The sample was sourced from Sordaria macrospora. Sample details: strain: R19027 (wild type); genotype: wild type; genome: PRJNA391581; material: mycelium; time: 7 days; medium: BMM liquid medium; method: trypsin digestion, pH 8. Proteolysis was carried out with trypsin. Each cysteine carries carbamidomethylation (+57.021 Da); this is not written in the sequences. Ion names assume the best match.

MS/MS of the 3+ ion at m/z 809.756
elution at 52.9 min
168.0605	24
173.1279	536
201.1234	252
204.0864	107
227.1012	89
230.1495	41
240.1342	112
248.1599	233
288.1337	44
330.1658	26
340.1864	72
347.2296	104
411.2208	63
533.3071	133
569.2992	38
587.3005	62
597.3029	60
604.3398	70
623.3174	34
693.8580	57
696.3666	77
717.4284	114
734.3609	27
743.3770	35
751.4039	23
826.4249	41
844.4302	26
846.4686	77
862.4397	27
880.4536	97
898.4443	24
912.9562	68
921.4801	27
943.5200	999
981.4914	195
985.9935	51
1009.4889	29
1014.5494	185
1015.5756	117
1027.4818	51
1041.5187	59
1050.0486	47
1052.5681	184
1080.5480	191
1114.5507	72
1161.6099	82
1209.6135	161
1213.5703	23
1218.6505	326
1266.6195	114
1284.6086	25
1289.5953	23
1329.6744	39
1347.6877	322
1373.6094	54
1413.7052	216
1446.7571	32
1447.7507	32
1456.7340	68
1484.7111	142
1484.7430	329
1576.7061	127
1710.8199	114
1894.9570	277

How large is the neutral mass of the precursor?
2426.246 Da, which is the difference m/z − 1.00728 multiplied by 3.

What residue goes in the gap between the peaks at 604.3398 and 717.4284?
The observed gap, 113.0886, agrees with the residue mass of leucine or isoleucine (L/I), 113.0841.

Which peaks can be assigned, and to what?
  173.1279 a2
  201.1234 b2
  227.1012 int(PE)
  230.1495 y2-H2O
  248.1599 y2
  330.1658 b3
  340.1864 int(PEL)
  347.2296 y3
  411.2208 int(APEL)
  533.3071 y4
  569.2992 b5-H2O
  587.3005 b5
  597.3029 int(PELAW)
  604.3398 y5
  696.3666 int(PELAWV)
  717.4284 y6
  734.3609 b13-NH3²⁺
  826.4249 b7-H2O
  844.4302 b7
  846.4686 y7
  943.5200 y8
  981.4914 b8
  1014.5494 y9
  1052.5681 a9
  1080.5480 b9
  1161.6099 y10
  1209.6135 b10
  1218.6505 y11
  1266.6195 b11
  1329.6744 y12-H2O
  1347.6877 y12
  1413.7052 b12
  1446.7571 y13
  1447.7507 y13 13C
  1456.7340 a13
  1484.7430 b13
  1710.8199 b15
  1894.9570 b17

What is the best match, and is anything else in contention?
SLEKEKEHVEGFAPELAWVTK (99%)

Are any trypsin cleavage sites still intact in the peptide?
Cleavage did not occur after K4 and K6; the total is 2.

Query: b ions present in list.
b2, b3, b5, b7, b8, b9, b10, b11, b12, b13, b15 and b17.

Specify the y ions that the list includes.
y2, y3, y4, y5, y6, y7, y8, y9, y10, y11, y12 and y13.